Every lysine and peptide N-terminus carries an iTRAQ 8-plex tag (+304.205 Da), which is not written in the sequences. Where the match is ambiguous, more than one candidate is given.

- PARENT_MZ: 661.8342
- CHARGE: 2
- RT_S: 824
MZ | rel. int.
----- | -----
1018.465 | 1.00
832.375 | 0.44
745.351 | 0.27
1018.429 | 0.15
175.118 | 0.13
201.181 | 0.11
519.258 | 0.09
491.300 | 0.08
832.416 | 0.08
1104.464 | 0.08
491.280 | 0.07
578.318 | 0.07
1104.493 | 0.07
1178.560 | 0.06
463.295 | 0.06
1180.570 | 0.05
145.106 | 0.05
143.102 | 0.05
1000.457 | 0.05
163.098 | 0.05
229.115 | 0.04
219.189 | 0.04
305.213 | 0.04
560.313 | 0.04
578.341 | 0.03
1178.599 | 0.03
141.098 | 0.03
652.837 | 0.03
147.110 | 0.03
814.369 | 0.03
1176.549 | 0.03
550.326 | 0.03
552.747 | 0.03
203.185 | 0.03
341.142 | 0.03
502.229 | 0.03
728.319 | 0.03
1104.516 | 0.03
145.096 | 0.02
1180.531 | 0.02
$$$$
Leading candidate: WSPENTER
Assignment confidence: near certain
Competing matches: none in contention
Modified residues: only the fixed ones
Calculated monoisotopic mass: 1321.6569 Da
Precursor mass error: -2.3 ppm
Matched intensity: 38%
Backbone bonds with an ion: 4 of 7
Measured neutral mass: 1321.654 Da
Order not fixed by the main ion series: P3-E4, N5-E7
Assignments:
| m/z | ion |
|---|---|
| 175.118 | y1 |
| 305.213 | cleaved tag |
| 341.142 | internal-PEN |
| 463.295 | a1 |
| 491.300 | b1 |
| 502.229 | y4-NH3 |
| 519.258 | y4 |
| 550.326 | a2 |
| 560.313 | b2-H2O |
| 578.318 | b2 |
| 652.837 | prec-H2O^2 |
| 728.319 | y6-NH3 |
| 745.351 | y6 |
| 814.369 | y7-H2O |
| 832.375 | y7 |

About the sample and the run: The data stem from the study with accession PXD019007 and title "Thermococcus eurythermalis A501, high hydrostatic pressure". Origin (species): Thermococcus eurythermalis. Experimental condition: strain: A501; material: cells; medium: Thermococcales rich medium; genome: CP008887-CP008888. Enzyme: trypsin. The peptides were measured on TripleTOF 5600.